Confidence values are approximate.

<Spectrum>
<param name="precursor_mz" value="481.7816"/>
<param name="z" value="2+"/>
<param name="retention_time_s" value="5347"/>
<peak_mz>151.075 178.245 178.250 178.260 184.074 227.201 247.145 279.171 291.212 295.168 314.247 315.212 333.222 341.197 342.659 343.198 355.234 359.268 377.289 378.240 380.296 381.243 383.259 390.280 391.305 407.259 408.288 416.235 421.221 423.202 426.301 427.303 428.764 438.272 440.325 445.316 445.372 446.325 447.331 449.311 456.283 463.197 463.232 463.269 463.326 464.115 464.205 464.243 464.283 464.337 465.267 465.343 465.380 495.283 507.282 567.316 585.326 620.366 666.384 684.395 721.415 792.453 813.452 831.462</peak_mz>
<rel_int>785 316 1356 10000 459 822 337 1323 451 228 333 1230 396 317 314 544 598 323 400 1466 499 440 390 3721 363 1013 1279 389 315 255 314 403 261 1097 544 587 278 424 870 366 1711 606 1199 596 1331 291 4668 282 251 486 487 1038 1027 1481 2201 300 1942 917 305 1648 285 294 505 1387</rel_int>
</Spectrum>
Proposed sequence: GIATIEVFL, firm, 99%
Mods: none | Monoisotopic mass: 961.5484 Da | Mass error: +0.2 ppm | Intensity explained: 26% | Backbone bonds with an ion: 7 of 8 | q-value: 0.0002 | Species: Homo sapiens | Precursor neutral mass: 961.549 Da | Order not fixed by the main ion series: G1-I2
Peaks accounted for: {"279.171": "y2", "378.240": "y3", "507.282": "y4", "620.366": "y5", "721.415": "y6", "792.453": "y7", "343.198": "b4", "456.283": "b5", "585.326": "b6", "684.395": "b7", "831.462": "b8", "438.272": "b5-H2O", "567.316": "b6-H2O", "666.384": "b7-H2O", "813.452": "b8-H2O"}

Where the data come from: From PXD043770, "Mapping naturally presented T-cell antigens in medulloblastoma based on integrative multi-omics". The sample analysed here came from Homo sapiens. Recorded for this sample: material: brain tumor tissue; clinical group: medulloblastoma; extract: HLA class I immunoprecipitation (W6/32). No digest: the peptides were measured without adding a protease. Mass spectrometer: Orbitrap Fusion Lumos. Fragmentation method: CID.